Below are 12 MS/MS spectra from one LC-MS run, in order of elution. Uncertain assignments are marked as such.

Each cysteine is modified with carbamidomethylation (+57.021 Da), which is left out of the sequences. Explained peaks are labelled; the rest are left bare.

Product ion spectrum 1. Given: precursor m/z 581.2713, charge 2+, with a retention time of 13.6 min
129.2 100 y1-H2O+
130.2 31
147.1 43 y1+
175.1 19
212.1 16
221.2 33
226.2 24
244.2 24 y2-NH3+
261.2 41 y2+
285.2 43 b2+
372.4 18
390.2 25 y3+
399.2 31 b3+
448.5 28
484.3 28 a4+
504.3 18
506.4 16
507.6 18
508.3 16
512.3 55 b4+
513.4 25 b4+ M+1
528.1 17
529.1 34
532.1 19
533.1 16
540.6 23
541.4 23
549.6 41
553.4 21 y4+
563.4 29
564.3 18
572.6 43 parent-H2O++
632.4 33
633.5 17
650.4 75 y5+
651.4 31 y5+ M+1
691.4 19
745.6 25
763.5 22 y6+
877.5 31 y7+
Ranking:
1. M(+15.99)HNIPYENK (almost certain, 99%)
From protein: Failed axon connections protein (A0A913XQ18); Protein's organism: Exaiptasia diaphana

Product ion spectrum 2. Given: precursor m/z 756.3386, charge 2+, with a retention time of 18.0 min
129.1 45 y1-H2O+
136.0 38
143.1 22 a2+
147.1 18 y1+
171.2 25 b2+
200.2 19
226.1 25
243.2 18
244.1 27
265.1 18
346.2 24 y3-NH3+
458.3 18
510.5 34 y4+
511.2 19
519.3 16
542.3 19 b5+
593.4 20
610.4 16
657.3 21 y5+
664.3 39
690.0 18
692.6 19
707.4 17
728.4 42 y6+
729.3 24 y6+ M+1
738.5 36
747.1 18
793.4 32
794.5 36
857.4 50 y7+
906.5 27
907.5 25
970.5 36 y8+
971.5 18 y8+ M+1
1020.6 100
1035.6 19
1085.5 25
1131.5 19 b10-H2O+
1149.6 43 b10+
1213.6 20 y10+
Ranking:
1. VAQNELEAM(+15.99)M(+15.99)ESK (almost certain, 99%)
From protein: Uncharacterized protein (A0A913XA20); Protein's organism: Exaiptasia diaphana

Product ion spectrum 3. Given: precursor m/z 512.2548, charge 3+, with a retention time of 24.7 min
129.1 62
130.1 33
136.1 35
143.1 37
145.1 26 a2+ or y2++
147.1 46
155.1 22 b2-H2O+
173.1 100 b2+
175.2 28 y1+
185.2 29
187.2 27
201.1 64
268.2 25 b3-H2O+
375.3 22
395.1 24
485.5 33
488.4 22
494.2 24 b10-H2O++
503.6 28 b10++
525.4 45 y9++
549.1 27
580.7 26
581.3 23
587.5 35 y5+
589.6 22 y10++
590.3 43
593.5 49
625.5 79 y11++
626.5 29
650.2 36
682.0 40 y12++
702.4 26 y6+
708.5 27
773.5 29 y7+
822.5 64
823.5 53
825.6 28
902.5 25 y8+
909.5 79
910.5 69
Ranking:
1. ATLAEM(+15.99)EADGLKNR (almost certain, 99%)
From protein: Tropomyosin (A0A913X382); Protein's organism: Exaiptasia diaphana

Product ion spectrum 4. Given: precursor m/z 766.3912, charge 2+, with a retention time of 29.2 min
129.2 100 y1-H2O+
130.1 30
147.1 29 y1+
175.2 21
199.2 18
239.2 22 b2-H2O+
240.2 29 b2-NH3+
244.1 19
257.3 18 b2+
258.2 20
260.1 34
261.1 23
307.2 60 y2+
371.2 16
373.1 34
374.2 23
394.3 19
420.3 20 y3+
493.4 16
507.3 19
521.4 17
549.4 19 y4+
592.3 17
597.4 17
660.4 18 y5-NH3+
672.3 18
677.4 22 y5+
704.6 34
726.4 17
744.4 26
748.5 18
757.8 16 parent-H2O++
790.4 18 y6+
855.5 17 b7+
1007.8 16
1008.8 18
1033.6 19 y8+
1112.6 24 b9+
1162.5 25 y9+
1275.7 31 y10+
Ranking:
1. KQIENELQEICK (almost certain, 99%)
From protein: 14-3-3 domain-containing protein (A0A913Y920); Protein's organism: Exaiptasia diaphana

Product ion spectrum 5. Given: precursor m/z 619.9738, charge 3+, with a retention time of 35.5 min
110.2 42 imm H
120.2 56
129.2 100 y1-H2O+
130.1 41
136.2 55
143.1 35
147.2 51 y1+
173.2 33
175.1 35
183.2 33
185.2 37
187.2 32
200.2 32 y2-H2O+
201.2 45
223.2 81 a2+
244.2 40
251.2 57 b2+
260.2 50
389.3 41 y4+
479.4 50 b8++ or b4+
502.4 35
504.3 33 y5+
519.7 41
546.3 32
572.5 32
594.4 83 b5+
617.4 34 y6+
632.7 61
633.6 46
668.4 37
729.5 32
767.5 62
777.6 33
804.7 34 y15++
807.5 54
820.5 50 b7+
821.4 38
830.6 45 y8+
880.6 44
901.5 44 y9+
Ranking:
1. HIDIDPEHANVLDGNAK (almost certain, 99%)
From protein: Glucosamine-6-phosphate isomerase (A0A913XXM3); Protein's organism: Exaiptasia diaphana

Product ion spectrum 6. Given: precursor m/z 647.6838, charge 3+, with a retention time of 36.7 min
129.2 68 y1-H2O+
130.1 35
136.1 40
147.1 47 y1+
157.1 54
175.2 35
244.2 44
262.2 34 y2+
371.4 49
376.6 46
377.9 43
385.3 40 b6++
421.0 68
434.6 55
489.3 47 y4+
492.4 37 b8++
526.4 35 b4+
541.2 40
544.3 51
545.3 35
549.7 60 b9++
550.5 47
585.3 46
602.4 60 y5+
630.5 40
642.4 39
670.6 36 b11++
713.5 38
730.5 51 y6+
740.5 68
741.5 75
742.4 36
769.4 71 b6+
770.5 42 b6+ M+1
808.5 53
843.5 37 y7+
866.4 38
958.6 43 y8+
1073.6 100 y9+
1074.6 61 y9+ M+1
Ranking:
1. KRLQNEVDDLQLNLDK (almost certain, 99%)
From protein: Uncharacterized protein (A0A913XA20); Protein's organism: Exaiptasia diaphana

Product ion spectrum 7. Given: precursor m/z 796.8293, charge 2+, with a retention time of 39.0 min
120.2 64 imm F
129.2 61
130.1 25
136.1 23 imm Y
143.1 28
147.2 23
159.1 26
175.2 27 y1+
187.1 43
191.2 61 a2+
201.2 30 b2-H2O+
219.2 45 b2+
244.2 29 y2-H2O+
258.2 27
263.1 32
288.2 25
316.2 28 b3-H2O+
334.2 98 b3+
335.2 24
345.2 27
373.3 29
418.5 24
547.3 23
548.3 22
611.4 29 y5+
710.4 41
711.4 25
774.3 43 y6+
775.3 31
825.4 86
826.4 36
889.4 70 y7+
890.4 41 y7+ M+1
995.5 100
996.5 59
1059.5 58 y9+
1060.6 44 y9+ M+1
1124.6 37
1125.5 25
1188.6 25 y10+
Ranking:
1. AFDAEGIDYSDM(+15.99)SR (almost certain, 99%)
From protein: G domain-containing protein (A0A913XES7); Protein's organism: Exaiptasia diaphana

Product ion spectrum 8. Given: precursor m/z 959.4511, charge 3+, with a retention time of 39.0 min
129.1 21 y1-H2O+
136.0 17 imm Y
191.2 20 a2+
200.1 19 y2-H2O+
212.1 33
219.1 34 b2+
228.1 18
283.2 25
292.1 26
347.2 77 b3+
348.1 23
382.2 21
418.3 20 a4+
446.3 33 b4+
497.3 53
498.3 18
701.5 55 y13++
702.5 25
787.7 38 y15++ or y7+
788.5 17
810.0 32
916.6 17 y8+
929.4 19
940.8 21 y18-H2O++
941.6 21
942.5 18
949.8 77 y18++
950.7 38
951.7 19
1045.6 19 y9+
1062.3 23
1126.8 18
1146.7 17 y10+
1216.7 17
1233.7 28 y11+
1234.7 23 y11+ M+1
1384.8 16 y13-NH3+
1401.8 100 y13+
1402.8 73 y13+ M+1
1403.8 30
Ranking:
1. M(+15.99)AQVYQQNPNLGDPASTEEGLRENAK (highly likely, 90%)
From protein: Uncharacterized protein (A0A913XJ28); Protein's organism: Exaiptasia diaphana

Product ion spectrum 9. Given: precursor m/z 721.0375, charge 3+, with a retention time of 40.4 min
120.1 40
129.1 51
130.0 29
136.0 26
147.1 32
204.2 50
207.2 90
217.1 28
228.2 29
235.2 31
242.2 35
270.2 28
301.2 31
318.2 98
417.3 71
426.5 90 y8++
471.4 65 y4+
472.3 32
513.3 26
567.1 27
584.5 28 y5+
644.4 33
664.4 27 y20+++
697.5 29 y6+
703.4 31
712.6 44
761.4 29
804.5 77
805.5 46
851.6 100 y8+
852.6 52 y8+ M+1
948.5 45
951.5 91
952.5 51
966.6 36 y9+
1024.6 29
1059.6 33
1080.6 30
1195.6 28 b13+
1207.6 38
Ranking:
1. GNPDGQDIANGGVDPGLLPAKR (about even, 60%)

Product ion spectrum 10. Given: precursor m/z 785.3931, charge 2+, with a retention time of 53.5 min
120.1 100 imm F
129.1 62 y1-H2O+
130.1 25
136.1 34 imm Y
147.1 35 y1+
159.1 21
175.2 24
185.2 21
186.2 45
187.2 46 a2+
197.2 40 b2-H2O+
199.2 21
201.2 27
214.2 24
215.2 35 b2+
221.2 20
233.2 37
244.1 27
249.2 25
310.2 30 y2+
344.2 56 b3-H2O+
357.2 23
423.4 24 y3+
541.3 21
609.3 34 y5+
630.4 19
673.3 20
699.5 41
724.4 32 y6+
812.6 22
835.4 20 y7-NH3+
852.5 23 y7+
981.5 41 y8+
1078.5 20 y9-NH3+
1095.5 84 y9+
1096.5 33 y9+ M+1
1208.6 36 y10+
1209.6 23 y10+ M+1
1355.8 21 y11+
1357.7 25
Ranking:
1. ITFLNEQDADLYK (almost certain, 99%)
From protein: Dipeptidyl peptidase 3 (A0A913WP33); Protein's organism: Exaiptasia diaphana

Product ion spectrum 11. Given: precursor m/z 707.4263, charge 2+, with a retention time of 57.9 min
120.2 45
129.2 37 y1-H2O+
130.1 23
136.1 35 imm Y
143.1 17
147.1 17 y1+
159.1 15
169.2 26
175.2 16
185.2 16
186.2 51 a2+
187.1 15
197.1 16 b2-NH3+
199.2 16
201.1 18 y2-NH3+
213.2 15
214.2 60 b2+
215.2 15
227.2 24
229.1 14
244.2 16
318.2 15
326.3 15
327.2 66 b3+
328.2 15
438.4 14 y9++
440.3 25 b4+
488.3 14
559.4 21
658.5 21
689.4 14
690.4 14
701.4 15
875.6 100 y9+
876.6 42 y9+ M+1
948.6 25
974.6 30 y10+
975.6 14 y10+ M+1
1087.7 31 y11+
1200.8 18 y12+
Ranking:
1. NVIIVPGYGLAVAK (highly likely, 90%)
From protein: NAD(P) transhydrogenase, mitochondrial (A0A913XUK3); Protein's organism: Exaiptasia diaphana

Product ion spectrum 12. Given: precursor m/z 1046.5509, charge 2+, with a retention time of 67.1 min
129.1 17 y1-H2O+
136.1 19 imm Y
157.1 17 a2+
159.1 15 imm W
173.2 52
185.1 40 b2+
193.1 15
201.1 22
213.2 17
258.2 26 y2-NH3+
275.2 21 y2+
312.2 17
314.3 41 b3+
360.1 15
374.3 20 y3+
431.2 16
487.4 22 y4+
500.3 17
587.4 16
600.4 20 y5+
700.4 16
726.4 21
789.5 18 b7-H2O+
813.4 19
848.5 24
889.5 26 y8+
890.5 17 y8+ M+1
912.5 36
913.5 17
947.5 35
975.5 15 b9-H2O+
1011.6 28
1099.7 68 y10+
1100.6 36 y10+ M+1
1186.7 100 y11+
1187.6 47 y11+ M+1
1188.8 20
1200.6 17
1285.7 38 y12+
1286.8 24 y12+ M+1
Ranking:
1. LAEYGSWVSPISSDLLVQK (almost certain, 99%)
From protein: Uncharacterized protein (A0A913XT98); Protein's organism: Exaiptasia diaphana

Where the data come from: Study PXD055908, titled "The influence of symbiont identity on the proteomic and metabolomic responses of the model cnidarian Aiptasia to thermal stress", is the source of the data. The sample was obtained from Exaiptasia diaphana. The sample: material: host tissue fraction (symbionts removed). The sample was digested using trypsin. Which instrument and fragmentation? Orbitrap Fusion Lumos and HCD. Fragment masses are of low resolution, good to about 0.5 m/z.